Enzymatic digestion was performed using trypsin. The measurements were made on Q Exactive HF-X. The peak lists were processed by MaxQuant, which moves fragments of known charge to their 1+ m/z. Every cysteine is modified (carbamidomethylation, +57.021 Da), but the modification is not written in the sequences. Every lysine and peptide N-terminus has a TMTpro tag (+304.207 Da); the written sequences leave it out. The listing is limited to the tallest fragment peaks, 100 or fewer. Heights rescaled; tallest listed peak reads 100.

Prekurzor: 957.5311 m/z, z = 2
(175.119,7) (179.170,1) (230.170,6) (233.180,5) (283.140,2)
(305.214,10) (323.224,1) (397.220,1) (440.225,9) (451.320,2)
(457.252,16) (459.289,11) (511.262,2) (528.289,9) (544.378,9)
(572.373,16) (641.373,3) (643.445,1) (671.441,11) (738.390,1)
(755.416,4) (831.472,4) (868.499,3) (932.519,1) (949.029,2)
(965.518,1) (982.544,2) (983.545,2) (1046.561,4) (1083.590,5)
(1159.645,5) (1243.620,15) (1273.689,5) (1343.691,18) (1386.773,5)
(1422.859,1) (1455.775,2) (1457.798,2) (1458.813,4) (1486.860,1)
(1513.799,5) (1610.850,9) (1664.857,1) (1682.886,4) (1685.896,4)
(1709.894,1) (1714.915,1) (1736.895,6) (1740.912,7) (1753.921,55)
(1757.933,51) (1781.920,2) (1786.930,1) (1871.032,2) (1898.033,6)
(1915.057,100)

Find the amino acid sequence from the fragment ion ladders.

The neutral mass calculated from the precursor m/z 957.5311 and charge 2+ is 1913.048 Da.

y series, C-terminal end first, starting from the mass of water plus a proton (19.018):
y1 175.119: +156.101 = R
y(n) 457.252: +282.133 = an open gap
y(n) 528.289: +71.037 = A
y(n) 641.373: +113.084 = L/I
y(n) 755.416: +114.043 = N
y(n) 868.499: +113.083 = L/I
y(n) 982.544: +114.045 = N
y(n) 1083.590: +101.046 = T
y(n) 1243.620: +160.030 = C(+57.02)
y(n) 1455.775: +212.155 = possibly L/I + V (order not shown)
The last y ion falls 458.28 short of MH+, which corresponds to possibly G + P, after taking off the terminal +304.21 (order not shown)

b ladder (N-terminus first), start = proton (1.007):
b2 459.289: +458.282 = possibly G + P, after taking off the terminal +304.21 (order not shown)
b3 572.373: +113.084 = L/I
b4 671.441: +99.068 = V
b5 831.472: +160.031 = C(+57.02)
b6 932.519: +101.047 = T
b7 1046.561: +114.042 = N
b8 1159.645: +113.084 = L/I
b9 1273.689: +114.044 = N
b10 1386.773: +113.084 = L/I
b11 1457.798: +71.025 = A

Combined: <gap 458.282>LVCTNLNLA<gap 282.133>R. These steps give only the mass of each gap. L is written for L/I.

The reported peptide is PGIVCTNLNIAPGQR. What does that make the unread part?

Gap 458.282 -> [TMTpro]-PG (458.281)
Gap 282.133 -> PGQ (282.133)
Total: 1913.048 Da calculated, 1913.048 Da from the precursor.

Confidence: 0.99
Fragment matches:
mz,ion
175.12,y1
283.14,int. PGQ
305.21,cleaved tag
440.23,y4-NH3
457.25,y4
459.29,b2
511.26,y5-NH3
528.29,y5
544.38,a3
572.37,b3
641.37,y6
643.45,a4
671.44,b4
738.39,y7-NH3
755.42,y7
831.47,b5
868.50,y8
932.52,b6
965.52,y9-NH3
982.54,y9
1046.56,b7
1083.59,y10
1159.65,b8
1243.62,y11
1273.69,b9
1386.77,b10
1455.78,y13
1457.80,b11